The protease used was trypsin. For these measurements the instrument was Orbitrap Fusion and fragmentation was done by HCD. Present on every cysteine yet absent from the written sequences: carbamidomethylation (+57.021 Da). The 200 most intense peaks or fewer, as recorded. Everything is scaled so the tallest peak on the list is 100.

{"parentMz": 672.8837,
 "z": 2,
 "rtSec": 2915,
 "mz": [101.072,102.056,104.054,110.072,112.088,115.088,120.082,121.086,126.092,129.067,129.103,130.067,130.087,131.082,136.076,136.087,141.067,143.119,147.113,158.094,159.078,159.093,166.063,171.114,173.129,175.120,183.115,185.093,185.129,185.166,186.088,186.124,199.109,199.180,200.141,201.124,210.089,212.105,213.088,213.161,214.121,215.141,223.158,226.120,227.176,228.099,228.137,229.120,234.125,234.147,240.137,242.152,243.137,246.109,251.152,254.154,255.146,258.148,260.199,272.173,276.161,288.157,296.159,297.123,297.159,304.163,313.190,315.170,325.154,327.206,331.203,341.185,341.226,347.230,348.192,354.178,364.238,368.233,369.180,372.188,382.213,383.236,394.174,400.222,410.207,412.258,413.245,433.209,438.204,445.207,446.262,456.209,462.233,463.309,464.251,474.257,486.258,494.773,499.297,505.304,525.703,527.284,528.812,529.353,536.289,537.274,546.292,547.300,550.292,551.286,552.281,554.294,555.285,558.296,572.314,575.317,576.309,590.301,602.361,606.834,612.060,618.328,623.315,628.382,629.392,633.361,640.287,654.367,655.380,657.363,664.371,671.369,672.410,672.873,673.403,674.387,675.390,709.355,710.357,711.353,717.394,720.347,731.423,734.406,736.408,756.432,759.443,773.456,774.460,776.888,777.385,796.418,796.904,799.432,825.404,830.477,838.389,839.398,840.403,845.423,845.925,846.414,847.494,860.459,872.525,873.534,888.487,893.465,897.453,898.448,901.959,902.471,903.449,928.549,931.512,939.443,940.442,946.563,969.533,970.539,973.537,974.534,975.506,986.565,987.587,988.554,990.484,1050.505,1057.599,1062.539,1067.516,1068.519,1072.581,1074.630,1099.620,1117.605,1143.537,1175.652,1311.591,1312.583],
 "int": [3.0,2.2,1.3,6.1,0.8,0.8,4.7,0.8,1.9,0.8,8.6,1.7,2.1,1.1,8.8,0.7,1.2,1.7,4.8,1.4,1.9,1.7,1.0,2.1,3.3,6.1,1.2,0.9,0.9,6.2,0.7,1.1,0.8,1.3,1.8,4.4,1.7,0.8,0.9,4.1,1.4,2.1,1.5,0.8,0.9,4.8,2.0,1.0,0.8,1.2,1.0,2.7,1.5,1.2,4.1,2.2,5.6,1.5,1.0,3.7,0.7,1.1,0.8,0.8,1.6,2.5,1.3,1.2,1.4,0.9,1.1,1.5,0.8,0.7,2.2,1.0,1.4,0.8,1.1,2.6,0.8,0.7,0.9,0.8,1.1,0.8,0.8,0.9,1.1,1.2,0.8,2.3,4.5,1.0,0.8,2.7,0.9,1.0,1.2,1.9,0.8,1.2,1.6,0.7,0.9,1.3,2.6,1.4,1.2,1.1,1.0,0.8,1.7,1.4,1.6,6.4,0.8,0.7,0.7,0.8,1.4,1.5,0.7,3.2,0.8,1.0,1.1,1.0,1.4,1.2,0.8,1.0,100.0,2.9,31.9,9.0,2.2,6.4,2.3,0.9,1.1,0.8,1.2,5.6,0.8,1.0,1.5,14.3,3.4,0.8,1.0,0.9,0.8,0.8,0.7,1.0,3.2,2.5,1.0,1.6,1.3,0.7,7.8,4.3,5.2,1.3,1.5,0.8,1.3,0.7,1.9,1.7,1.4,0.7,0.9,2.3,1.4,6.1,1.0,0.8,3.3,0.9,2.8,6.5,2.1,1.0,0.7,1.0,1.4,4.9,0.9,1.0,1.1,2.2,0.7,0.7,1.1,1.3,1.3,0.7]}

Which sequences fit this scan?
GTSLNVVVLNNSK, 99%

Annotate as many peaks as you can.
129.103	y1-H2O
130.087	y1-NH3
131.082	a2
141.067	b2-H2O
147.113	y1
159.078	b2
228.099	b3-H2O
234.147	y2
246.109	b3
297.159	int SLN-H2O
313.190	int NVV
315.170	int SLN
327.206	int LNV
341.185	b4-H2O
348.192	y3
412.258	int NVVV
445.207	y4-NH3
456.209	b5-NH3
462.233	y4
554.294	b6-H2O
555.285	b6-NH3
558.296	y5-NH3
572.314	b6
575.317	y5
657.363	y6-NH3
664.371	prec-NH3++
756.432	y7-NH3
773.456	y7
774.460	y7 iso1
872.525	y8
873.534	y8 iso1
969.533	y9-NH3
970.539	y9-NH3 iso1
986.565	y9

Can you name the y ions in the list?
y1, y2, y3, y4, y5, y7, y8 and y9.

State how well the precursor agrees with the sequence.
Using the theoretical m/z of 672.8777, one obtains an error of +8.9 ppm.

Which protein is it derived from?
Fucose-1-phosphate guanylyltransferase (FPGT, O14772), residues 356 to 368.

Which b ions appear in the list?
b2, b3 and b6.